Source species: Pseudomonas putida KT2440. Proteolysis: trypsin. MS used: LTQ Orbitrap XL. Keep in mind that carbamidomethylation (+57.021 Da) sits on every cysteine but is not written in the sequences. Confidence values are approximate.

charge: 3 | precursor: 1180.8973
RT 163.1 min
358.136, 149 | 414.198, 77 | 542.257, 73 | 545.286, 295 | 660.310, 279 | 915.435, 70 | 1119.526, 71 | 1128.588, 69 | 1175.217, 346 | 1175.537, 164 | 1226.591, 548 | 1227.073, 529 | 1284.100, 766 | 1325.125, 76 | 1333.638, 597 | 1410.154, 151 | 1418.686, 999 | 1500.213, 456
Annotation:
- y4, 545.286
- y5 +D, 660.310
- y9, 1128.588
- y15++, 915.435
- y21++, 1226.591
- y22++ +N[+0.9840], 1284.100
- y23++ +V, 1333.638
- y25++ +GI, 1418.686
- y26++ +Y, 1500.213
- y29+++ +NDQ, 1119.526
- b4, 414.198
- b5 +Q, 542.257
- y23-NH3++, 1325.125
- precursor-NH3+++, 1175.217
- internal-NDQ, 358.136
Call: AINDQYGIVN[+0.9840]GHVETVHSFTNDQNLIDNFHK
Reliability: 45%
Could also be: ALNDQYGIVN[+0.9840]GHVETVHSFTNDQNLIDNFHK - 40%; none of these - 15%
The I/L forms fit the peaks equally well.
Observed mass: 3539.670 Da